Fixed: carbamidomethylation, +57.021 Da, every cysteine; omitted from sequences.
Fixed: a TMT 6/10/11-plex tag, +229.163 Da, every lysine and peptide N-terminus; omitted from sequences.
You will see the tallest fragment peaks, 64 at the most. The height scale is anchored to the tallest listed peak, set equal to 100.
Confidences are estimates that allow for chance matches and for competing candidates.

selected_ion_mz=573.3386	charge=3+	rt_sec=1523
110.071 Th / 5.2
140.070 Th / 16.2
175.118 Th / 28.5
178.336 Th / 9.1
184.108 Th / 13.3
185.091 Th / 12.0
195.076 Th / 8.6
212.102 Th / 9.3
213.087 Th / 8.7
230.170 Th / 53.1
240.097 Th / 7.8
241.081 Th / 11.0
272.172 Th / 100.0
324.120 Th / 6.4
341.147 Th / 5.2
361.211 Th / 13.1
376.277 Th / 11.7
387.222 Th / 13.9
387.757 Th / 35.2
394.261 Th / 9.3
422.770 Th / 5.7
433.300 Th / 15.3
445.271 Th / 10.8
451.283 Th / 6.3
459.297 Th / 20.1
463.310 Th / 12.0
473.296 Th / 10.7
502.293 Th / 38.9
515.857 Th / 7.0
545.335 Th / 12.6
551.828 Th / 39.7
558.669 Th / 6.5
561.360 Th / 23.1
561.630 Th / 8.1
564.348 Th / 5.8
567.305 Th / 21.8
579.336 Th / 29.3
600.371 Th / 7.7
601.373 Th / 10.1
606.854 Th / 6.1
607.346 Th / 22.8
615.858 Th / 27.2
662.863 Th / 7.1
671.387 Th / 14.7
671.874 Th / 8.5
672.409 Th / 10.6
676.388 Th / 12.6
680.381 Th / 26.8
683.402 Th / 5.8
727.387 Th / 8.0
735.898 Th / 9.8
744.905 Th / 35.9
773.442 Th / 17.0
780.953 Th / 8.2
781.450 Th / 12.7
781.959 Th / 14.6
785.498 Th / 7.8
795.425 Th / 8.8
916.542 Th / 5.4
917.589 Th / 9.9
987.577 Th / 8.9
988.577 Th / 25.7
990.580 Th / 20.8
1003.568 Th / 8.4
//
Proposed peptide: KAEGTPN[Deamidated]QGK, probability 99%
Modifications: deamidation on N7
Molecular formula: C66[13C]12H131N16[15N]3O23
Monoisotopic mass: 1716.9979 Da
Explained intensity: 21%
Taxon: Homo sapiens
Ion assignments: {"tag ion": 230.17, "y1": 376.28, "y5++": 387.22, "b3++": 394.26, "b4++": 422.77, "y2": 433.30, "b5++": 473.30, "y3": 561.36, "b7++": 579.34, "b9++": 671.87, "y4": 676.39, "y5": 773.44}

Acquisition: Sample source (organism): Homo sapiens. Sample details: material: cultured cells. For digestion, trypsin was used. The instrument in this experiment was Orbitrap Fusion Lumos; ions were fragmented by HCD.